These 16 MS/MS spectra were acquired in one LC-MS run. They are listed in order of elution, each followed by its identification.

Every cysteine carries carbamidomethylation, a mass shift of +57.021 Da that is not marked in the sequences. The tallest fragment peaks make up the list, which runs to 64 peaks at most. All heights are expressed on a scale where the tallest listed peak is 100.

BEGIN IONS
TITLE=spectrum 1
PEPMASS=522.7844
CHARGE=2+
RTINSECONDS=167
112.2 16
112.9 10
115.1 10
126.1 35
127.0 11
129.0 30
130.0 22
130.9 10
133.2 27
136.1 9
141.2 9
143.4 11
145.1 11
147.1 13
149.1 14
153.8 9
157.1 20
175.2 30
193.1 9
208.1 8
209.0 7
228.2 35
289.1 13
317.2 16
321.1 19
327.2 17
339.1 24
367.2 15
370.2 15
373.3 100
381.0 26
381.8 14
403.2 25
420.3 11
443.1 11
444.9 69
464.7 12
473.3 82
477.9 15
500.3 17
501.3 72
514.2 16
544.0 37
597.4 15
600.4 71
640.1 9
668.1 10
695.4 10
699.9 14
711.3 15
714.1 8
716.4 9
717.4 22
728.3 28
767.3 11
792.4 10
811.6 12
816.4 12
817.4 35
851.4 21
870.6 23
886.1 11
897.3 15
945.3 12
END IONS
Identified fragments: {"175.2": "y1 +R", "373.3": "y3 +PT", "501.3": "y4 +K", "600.4": "y5 +V", "728.3": "y6 +Q", "444.9": "y7++ +C", "945.3": "y8 +G", "473.3": "y8++", "157.1": "b2 +VG", "317.2": "b3 +C", "544.0": "b5 +QV", "129.0": "a2", "289.1": "a3"}
Leading candidate: VGCQVKPTR
Estimated confidence: almost certain
Mods: only the fixed ones | Theoretical neutral mass: 1043.5546 Da | Backbone bonds with an ion: 7 of 8 | Neutral mass: 1043.554 Da

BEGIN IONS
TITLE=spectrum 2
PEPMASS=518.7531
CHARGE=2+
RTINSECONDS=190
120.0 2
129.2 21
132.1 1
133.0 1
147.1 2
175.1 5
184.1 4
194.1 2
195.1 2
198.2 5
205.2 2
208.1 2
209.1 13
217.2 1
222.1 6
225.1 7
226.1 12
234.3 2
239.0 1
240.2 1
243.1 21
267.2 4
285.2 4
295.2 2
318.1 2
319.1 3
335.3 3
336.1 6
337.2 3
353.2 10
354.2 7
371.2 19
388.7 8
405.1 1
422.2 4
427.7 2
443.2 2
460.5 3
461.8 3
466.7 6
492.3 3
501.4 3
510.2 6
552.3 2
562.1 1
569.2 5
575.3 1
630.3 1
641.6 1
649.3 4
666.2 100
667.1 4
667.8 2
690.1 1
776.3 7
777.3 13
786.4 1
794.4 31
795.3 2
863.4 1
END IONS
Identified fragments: {"175.1": "y1 +R", "422.2": "y3 +SC", "569.2": "y4 +F", "285.2": "y4++", "666.2": "y5 +P", "794.4": "y6 +Q", "461.8": "y7++ +K", "243.1": "b2 +NK", "371.2": "b3 +Q", "318.1": "y2-NH3", "552.3": "y4-NH3", "649.3": "y5-NH3", "776.3": "y6-H2O", "777.3": "y6-NH3", "225.1": "b2-H2O", "226.1": "b2-NH3", "353.2": "b3-H2O", "120.0": "imm(F)", "667.1": "y5 M+1", "795.3": "y6 M+1"}
Leading candidate: NKQPFSCR
Estimated confidence: almost certain
Mods: only the fixed ones | Theoretical neutral mass: 1035.4920 Da | Backbone bonds with an ion: 6 of 7 | Neutral mass: 1035.492 Da

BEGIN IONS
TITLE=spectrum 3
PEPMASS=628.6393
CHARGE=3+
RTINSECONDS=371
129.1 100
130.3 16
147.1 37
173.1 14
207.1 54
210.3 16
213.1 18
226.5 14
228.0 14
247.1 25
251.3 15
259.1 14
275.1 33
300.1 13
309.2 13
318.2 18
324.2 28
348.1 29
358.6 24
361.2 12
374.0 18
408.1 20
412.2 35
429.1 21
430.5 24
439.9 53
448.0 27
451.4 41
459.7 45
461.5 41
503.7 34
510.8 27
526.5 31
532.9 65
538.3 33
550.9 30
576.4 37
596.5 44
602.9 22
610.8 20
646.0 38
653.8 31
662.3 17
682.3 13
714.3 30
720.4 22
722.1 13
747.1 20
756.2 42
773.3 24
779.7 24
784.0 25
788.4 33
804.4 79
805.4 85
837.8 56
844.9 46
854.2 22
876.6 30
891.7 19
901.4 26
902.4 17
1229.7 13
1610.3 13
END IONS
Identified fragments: {"147.1": "y1 +K", "275.1": "y2 +Q", "461.5": "y4 +DA", "324.2": "y6++ +SV", "503.7": "y9++ +NLM", "247.1": "b4++", "439.9": "b8++", "805.4": "b15++", "129.1": "y1-H2O", "653.8": "b12-H2O++"}
Leading candidate: EYTVGETVNLMSVDAQK
Estimated confidence: highly likely
Mods: none | Theoretical neutral mass: 1882.8982 Da | Backbone bonds with an ion: 6 of 16 | Neutral mass: 1882.896 Da

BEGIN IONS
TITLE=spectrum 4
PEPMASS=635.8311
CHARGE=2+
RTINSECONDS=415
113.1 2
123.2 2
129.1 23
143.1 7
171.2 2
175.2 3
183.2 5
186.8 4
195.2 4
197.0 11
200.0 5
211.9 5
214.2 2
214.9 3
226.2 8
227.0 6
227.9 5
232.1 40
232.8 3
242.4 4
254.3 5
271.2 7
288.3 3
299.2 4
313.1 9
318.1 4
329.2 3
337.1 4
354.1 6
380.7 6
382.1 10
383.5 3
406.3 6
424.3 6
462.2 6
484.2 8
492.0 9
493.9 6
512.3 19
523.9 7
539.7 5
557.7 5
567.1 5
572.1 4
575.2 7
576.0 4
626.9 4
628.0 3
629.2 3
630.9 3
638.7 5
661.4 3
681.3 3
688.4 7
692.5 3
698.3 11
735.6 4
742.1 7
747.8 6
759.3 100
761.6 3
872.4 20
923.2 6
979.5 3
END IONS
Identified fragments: {"232.1": "y2 +GR", "759.3": "y6", "872.4": "y7 +L", "200.0": "b2 +KA", "271.2": "b3 +A", "512.3": "b5 +QL", "214.2": "y2-H2O", "382.1": "b4-NH3"}
Leading candidate: KAAQLPWEDGR
Estimated confidence: almost certain
Mods: none | Theoretical neutral mass: 1269.6466 Da | Backbone bonds with an ion: 5 of 10 | Neutral mass: 1269.648 Da

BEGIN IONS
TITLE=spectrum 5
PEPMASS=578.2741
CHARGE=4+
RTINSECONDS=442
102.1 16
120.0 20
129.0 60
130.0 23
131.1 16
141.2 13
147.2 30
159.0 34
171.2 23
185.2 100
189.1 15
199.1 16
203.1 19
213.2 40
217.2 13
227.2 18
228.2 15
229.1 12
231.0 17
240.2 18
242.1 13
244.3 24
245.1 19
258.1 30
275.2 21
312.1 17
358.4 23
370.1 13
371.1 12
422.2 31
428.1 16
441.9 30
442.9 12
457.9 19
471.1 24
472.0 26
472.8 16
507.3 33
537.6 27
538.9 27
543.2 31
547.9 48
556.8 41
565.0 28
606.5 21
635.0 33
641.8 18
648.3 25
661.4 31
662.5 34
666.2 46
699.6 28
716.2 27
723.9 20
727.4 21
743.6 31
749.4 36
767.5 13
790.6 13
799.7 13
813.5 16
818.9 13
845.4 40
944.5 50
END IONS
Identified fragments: {"147.2": "y1 +K", "275.2": "y2 +Q", "422.2": "y3 +F", "666.2": "y5 +ED", "159.0": "b2 +AS", "441.9": "b8++", "507.3": "b9++ +M", "556.8": "b10++ +V", "606.5": "b11++ +V", "641.8": "b12++ +A", "749.4": "b14++ +NT", "129.0": "y1-H2O", "258.1": "y2-NH3", "547.9": "b10-H2O++", "120.0": "imm(F)"}
Leading candidate: ASEDLKTHMVVANTM(+15.99)EDFQK
Estimated confidence: almost certain
Mods: oxidation on M15 | Theoretical neutral mass: 2309.0668 Da | Backbone bonds with an ion: 11 of 19 | Neutral mass: 2309.067 Da

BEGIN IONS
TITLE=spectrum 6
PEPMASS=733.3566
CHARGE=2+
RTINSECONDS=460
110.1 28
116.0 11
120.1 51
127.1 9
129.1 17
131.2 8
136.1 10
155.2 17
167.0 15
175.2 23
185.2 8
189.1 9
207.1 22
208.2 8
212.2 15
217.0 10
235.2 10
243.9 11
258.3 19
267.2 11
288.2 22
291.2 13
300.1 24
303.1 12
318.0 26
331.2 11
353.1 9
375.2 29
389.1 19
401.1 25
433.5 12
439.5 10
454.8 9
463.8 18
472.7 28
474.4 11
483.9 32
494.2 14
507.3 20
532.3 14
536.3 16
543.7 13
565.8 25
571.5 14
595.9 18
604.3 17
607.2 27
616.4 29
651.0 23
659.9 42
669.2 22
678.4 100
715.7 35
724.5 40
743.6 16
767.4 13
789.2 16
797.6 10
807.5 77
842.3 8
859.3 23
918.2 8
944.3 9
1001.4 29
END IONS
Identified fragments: {"175.2": "y1 +R", "288.2": "y2 +I", "389.1": "y3 +T", "536.3": "y4 +F", "607.2": "y5 +A", "678.4": "y6 +A", "807.5": "y7 +E", "944.3": "y8 +H", "472.7": "y8++", "1001.4": "y9 +G", "565.8": "y10++ +E", "616.4": "y11++ +T", "659.9": "y12++ +S", "235.2": "b2 +FS", "859.3": "b8", "217.0": "b2-H2O", "318.0": "b3-H2O", "207.1": "a2", "494.2": "a5", "724.5": "parent-H2O++", "110.1": "imm(H)"}
Leading candidate: FSTEGHEAAFTIR
Estimated confidence: almost certain
Mods: none | Theoretical neutral mass: 1464.6997 Da | Backbone bonds with an ion: 12 of 12 | Neutral mass: 1464.699 Da

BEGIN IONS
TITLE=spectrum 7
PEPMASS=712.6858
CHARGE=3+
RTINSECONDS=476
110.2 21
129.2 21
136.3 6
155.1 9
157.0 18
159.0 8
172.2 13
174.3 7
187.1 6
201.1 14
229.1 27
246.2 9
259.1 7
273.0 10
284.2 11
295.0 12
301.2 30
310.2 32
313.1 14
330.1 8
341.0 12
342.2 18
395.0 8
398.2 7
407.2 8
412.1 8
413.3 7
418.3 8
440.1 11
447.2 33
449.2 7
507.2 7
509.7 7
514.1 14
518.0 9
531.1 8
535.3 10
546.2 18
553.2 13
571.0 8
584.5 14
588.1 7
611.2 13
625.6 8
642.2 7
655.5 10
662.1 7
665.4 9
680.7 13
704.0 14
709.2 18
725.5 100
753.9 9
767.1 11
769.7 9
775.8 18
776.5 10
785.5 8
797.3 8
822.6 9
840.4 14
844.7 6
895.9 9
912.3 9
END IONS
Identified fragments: {"310.2": "y2 +YK", "447.2": "y3 +H", "546.2": "y4 +V", "709.2": "y5 +Y", "611.2": "y10++", "725.5": "y12++ +PM", "775.8": "y13++ +T", "840.4": "y14++ +E", "157.0": "b2 +VG", "440.1": "b5-NH3", "449.2": "b9-H2O++"}
Leading candidate: VGNGEETPMIGDKVYVHYK
Estimated confidence: almost certain
Mods: none | Theoretical neutral mass: 2135.0357 Da | Backbone bonds with an ion: 9 of 18 | Neutral mass: 2135.036 Da

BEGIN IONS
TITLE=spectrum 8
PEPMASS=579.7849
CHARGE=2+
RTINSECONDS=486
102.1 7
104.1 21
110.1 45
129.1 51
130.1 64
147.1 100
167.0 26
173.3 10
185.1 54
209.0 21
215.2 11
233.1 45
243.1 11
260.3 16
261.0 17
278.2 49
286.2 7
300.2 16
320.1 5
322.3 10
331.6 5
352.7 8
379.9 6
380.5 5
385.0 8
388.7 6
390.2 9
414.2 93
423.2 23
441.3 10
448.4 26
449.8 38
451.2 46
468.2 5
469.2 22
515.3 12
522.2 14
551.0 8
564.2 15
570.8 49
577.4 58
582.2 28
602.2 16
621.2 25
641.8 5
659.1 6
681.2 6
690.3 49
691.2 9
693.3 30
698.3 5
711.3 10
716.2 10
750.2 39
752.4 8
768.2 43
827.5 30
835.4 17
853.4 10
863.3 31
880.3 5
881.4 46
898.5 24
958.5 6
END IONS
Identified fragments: {"147.1": "y1 +K", "278.2": "y2 +M", "448.4": "y4 +GL", "577.4": "y5 +E", "690.3": "y6 +L", "827.5": "y7 +H", "414.2": "y7++", "898.5": "y8 +A", "449.8": "y8++", "515.3": "y9++ +M", "261.0": "b2 +EM", "469.2": "b4 +AH", "582.2": "b5 +L", "711.3": "b6 +E", "768.2": "b7 +G", "881.4": "b8 +L", "129.1": "y1-H2O", "260.3": "y2-H2O", "243.1": "b2-H2O", "451.2": "b4-H2O", "564.2": "b5-H2O", "693.3": "b6-H2O", "102.1": "a1", "233.1": "a2", "570.8": "parent-H2O++", "104.1": "imm(M)", "110.1": "imm(H)", "691.2": "y6 M+1"}
Leading candidate: EMAHLEGLMK
Estimated confidence: almost certain
Mods: none | Theoretical neutral mass: 1157.5573 Da | Backbone bonds with an ion: 9 of 9 | Neutral mass: 1157.555 Da

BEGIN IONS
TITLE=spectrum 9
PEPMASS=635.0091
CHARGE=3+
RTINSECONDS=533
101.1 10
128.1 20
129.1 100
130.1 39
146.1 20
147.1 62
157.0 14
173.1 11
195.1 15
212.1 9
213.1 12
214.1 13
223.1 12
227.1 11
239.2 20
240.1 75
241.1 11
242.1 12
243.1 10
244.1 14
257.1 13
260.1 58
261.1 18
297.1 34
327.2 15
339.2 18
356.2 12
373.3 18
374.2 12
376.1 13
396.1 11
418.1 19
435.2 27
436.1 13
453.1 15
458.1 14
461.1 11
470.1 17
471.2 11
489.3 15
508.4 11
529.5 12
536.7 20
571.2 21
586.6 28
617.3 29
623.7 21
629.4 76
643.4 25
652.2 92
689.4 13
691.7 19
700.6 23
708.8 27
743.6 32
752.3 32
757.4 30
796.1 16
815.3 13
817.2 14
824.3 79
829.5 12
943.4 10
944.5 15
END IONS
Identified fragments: {"147.1": "y1 +K", "260.1": "y2 +L", "373.3": "y3 +I", "943.4": "y8", "536.7": "y9++ +K", "652.2": "y12++ +SGS", "435.2": "y12+++", "752.3": "y14++ +SL", "824.3": "y16++ +GS", "257.1": "b2 +QQ", "242.1": "y2-H2O", "356.2": "y3-NH3", "240.1": "b2-NH3", "297.1": "b3-NH3", "470.1": "b5-H2O", "101.1": "a1", "129.1": "y1-H2O or b2++", "629.4": "parent-H2O+++"}
Leading candidate: QQGSSLSGSKDNVELILK
Estimated confidence: almost certain
Mods: none | Theoretical neutral mass: 1902.0058 Da | Backbone bonds with an ion: 8 of 17 | Neutral mass: 1902.005 Da

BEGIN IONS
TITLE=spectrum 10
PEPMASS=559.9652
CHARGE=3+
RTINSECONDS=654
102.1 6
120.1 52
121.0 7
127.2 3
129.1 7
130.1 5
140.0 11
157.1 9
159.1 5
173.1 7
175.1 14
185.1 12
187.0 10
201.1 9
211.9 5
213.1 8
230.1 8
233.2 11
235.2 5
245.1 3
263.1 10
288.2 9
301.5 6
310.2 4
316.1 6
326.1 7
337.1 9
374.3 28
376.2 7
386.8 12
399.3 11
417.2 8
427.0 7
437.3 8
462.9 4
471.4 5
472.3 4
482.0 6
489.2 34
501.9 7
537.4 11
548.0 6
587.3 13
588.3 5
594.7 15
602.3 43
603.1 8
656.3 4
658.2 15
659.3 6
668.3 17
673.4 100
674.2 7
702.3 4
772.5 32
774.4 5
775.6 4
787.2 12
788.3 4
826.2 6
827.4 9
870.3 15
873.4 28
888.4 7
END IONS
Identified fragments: {"175.1": "y1 +R", "374.3": "y3 +AK", "489.2": "y4 +D", "245.1": "y4++", "602.3": "y5 +L", "673.4": "y6 +A", "337.1": "y6++", "772.5": "y7 +V", "386.8": "y7++", "873.4": "y8 +T", "437.3": "y8++", "501.9": "y9++ +E", "537.4": "y10++ +A", "594.7": "y11++ +D", "668.3": "y12++ +F", "230.1": "b2 +QT", "157.1": "y1-H2O", "213.1": "b2-NH3", "587.3": "b5-H2O", "658.2": "b6-H2O", "888.4": "b8-H2O", "120.1": "imm(F)", "603.1": "y5 M+1", "674.2": "y6 M+1"}
Leading candidate: QTLFDAETVALDAKR
Estimated confidence: almost certain
Mods: none | Theoretical neutral mass: 1676.8733 Da | Backbone bonds with an ion: 12 of 14 | Neutral mass: 1676.874 Da

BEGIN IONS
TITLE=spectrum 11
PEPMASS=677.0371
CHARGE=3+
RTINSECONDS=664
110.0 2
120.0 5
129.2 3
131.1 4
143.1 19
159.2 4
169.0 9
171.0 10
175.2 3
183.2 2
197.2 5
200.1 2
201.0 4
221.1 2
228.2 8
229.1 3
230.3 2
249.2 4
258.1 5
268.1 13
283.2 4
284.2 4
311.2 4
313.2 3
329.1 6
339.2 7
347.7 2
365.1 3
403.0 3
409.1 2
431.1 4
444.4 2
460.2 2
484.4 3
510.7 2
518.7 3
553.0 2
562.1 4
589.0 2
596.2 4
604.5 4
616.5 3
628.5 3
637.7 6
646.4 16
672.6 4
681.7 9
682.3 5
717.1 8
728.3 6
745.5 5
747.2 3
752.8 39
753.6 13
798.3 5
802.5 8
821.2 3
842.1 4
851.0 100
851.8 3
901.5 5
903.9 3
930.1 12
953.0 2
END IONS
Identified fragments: {"175.2": "y1 +R", "444.4": "y3 +LR", "745.5": "y6 +PGF", "646.4": "y12++", "681.7": "y13++ +A", "752.8": "y15++ +AA", "802.5": "y16++ +V", "851.0": "y17++ +P", "901.5": "y18++ +T", "930.1": "y19++ +G", "171.0": "b2 +AV", "228.2": "b3 +G", "329.1": "b4 +T", "596.2": "b7 +PVA", "143.1": "a2", "200.1": "a3", "120.0": "imm(F)"}
Leading candidate: AVGTPVAAAPSSGFAPGFLRR
Estimated confidence: almost certain
Mods: none | Theoretical neutral mass: 2028.0905 Da | Backbone bonds with an ion: 11 of 20 | Neutral mass: 2028.089 Da

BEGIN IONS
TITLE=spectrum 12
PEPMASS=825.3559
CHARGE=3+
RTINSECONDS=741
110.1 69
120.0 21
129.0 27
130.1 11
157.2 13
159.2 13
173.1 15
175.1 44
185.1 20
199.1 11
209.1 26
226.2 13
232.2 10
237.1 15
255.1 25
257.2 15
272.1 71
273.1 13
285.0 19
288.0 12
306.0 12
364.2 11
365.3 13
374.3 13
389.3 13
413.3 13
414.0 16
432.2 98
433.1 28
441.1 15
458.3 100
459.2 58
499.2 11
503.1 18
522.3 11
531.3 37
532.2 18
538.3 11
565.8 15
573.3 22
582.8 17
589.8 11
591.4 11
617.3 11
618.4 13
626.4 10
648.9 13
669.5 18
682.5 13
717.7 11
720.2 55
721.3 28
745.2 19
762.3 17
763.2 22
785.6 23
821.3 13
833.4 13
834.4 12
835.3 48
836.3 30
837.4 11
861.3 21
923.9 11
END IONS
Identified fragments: {"175.1": "y1 +R", "272.1": "y2 +P", "458.3": "y3 +W", "573.3": "y4 +D", "720.2": "y5 +F", "835.3": "y6 +D", "432.2": "b3 +FFH", "531.3": "b4 +V", "762.3": "b7 +SSG", "255.1": "y2-NH3", "110.1": "imm(H)", "120.0": "imm(F)", "159.2": "imm(W)", "433.1": "b3 M+1", "836.3": "y6 M+1"}
Leading candidate: FFHVSSGVDGDTTSSDDFDWPR
Estimated confidence: almost certain
Mods: none | Theoretical neutral mass: 2473.0458 Da | Backbone bonds with an ion: 9 of 21 | Neutral mass: 2473.046 Da

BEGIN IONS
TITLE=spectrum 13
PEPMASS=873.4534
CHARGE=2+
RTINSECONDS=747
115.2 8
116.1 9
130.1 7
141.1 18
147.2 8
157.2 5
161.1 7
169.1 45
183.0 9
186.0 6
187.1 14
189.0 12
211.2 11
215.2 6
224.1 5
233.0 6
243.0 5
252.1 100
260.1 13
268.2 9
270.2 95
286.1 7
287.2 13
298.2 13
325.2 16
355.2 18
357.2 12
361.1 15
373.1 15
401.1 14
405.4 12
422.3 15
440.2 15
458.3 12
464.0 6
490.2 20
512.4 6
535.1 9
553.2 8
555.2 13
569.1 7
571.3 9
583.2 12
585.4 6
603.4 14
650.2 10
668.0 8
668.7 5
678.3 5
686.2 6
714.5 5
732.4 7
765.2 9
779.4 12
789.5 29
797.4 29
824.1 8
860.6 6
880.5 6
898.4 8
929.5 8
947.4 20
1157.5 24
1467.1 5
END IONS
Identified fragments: {"147.2": "y1 +K", "260.1": "y2 +L", "361.1": "y3 +T", "490.2": "y4 +E", "603.4": "y5 +L", "732.4": "y6 +E", "789.5": "y7 +G", "860.6": "y8 +A", "947.4": "y9 +S", "1157.5": "y11 +PI", "779.4": "y15++", "189.0": "b2 +ST", "286.1": "b3 +P", "357.2": "b4 +A", "458.3": "b5 +T", "686.2": "b7 +MP", "130.1": "y1-NH3", "243.0": "y2-NH3", "585.4": "y5-H2O", "714.5": "y6-H2O", "268.2": "b3-H2O", "440.2": "b5-H2O", "571.3": "b6-H2O", "161.1": "a2"}
Leading candidate: STPATMPISAGELETLK
Estimated confidence: almost certain
Mods: none | Theoretical neutral mass: 1744.8917 Da | Backbone bonds with an ion: 15 of 16 | Neutral mass: 1744.892 Da

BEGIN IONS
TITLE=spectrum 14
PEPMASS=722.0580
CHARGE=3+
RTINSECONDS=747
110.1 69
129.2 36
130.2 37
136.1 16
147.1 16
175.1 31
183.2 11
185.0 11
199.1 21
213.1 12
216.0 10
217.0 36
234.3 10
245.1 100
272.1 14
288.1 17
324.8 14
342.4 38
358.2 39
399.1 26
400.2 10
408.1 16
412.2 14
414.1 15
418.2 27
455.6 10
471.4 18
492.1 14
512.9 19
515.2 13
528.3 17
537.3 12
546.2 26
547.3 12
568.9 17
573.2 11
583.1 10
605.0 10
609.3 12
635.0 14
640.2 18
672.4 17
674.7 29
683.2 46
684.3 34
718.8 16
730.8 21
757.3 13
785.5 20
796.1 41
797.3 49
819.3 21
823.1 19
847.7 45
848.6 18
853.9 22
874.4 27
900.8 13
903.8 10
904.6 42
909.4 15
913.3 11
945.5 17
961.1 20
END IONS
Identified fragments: {"147.1": "y1 +K", "418.2": "y4 +AAE", "546.2": "y5 +Q", "683.2": "y6 +H", "342.4": "y6++", "512.9": "y13+++", "847.7": "y15++ +SA", "903.8": "y16++ +L", "245.1": "b2 +DE", "358.2": "b3 +L", "471.4": "b4 +L", "785.5": "b7 +SAR", "515.2": "b9++ +DE", "945.5": "b17++", "129.2": "y1-H2O", "528.3": "y5-H2O", "217.0": "a2", "909.4": "y8 or b16++", "110.1": "imm(H)", "547.3": "y5 M+1"}
Leading candidate: DELLSARDEILLLHQAAEK
Estimated confidence: almost certain
Mods: none | Theoretical neutral mass: 2163.1535 Da | Backbone bonds with an ion: 11 of 18 | Neutral mass: 2163.152 Da

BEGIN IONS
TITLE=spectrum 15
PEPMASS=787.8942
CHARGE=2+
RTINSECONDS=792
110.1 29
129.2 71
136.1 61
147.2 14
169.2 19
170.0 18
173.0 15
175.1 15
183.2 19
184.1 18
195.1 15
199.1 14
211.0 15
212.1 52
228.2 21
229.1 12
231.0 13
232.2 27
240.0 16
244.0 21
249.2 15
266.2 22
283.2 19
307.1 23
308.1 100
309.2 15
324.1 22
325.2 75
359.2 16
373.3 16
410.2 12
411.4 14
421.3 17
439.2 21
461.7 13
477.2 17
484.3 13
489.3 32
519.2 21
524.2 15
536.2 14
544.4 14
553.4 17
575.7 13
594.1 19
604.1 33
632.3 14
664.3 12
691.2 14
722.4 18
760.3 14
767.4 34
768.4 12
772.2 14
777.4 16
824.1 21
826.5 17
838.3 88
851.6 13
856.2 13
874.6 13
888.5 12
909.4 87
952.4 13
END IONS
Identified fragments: {"175.1": "y1 +R", "232.2": "y2 +G", "489.3": "y4 +QE", "604.1": "y5 +D", "767.4": "y6 +Y", "838.3": "y7 +A", "909.4": "y8 +A", "212.1": "b2 +NP", "325.2": "b3 +L", "553.4": "b5 +LD", "195.1": "b2-NH3", "308.1": "b3-NH3", "421.3": "b4-NH3", "410.2": "a4", "136.1": "imm(Y)", "768.4": "y6 M+1"}
Leading candidate: NPLLDLAAYDQEGR
Estimated confidence: almost certain
Mods: none | Theoretical neutral mass: 1573.7736 Da | Backbone bonds with an ion: 10 of 13 | Neutral mass: 1573.774 Da

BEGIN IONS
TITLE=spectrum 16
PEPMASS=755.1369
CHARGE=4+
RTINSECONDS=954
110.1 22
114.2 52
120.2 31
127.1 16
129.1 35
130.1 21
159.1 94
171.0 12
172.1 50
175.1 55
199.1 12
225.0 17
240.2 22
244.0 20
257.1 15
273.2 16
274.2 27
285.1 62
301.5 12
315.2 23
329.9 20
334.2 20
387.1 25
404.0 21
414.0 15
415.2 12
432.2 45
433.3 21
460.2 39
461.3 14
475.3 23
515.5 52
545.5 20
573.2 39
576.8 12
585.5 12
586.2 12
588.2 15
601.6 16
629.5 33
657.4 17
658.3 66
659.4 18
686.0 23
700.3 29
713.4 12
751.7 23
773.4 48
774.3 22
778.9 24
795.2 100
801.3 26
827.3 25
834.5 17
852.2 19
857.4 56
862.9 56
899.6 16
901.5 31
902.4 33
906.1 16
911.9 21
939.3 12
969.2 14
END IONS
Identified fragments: {"175.1": "y1 +R", "273.2": "y4++ +LKE", "658.3": "y5 +L", "329.9": "y5++", "773.4": "y6 +D", "901.5": "y7 +Q", "515.5": "y8++ +K", "629.5": "y10++ +LD", "686.0": "y11++ +I", "778.9": "y12++ +W", "899.6": "y14++ +LQ", "171.0": "b2 +(+42.01)-AG", "285.1": "b3 +N", "902.4": "b8-H2O", "257.1": "a3", "432.2": "y3 or b4", "862.9": "y20+++ or b21+++", "110.1": "imm(H)", "120.2": "imm(F)", "159.1": "imm(W)", "659.4": "y5 M+1", "774.3": "y6 M+1"}
Leading candidate: (+42.01)-AGNFWQSSHYLQWILDKQDLLKER
Estimated confidence: almost certain
Mods: acetylation on the N-terminus | Theoretical neutral mass: 3016.5195 Da | Backbone bonds with an ion: 12 of 23 | Neutral mass: 3016.518 Da

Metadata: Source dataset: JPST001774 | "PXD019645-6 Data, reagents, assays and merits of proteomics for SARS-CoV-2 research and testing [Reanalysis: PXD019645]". Enzyme used for proteolysis: trypsin. The measurements were made on Orbitrap Fusion Lumos. The fragment scans are low resolution (about ±0.5 m/z).